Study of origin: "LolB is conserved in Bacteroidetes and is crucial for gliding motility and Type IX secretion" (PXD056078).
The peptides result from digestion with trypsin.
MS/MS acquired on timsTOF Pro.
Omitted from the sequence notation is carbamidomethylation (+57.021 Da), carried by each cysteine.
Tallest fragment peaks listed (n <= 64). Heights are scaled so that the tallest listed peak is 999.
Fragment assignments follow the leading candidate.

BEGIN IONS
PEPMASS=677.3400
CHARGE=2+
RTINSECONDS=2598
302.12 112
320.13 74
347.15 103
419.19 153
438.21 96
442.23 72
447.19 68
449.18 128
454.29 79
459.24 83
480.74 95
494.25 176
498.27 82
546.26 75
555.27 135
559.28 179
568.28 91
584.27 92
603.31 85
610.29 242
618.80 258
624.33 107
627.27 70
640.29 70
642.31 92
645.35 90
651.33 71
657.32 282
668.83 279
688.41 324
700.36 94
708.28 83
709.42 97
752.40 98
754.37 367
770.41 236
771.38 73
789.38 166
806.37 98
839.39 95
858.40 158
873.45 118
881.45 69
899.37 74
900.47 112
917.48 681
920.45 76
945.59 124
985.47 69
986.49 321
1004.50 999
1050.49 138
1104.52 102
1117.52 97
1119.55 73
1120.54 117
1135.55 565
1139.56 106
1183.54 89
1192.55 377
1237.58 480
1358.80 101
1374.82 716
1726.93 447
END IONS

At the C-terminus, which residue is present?
Valine (V)

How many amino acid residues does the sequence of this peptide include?
A total of 12 residues.

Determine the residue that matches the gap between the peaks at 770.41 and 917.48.
Taking the difference yields 147.07, in agreement with phenylalanine (F), residue mass 147.07.

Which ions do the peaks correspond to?
584.27 (y5+); 442.23 (b4+); 657.32 (b6+ +TN); 770.41 (b7+ +L); 917.48 (b8+ +F); 459.24 (b8++); 1004.50 (b9+ +S); 1135.55 (b10+ +M); 568.28 (b10++); 618.80 (b11++ +T); 419.19 (y4-H2O+); 1120.54 (y10-H2O+); 640.29 (b6-NH3+); 752.40 (b7-H2O+); 986.49 (b9-H2O+); 494.25 (b9-NH3++); 559.28 (b10-H2O++); 610.29 (b11-NH3++); 668.83 (p-NH3++); 302.12 (internal SMT-H2O); 320.13 (internal SMT)

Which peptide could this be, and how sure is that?
- KSPETNLFSMTV, firm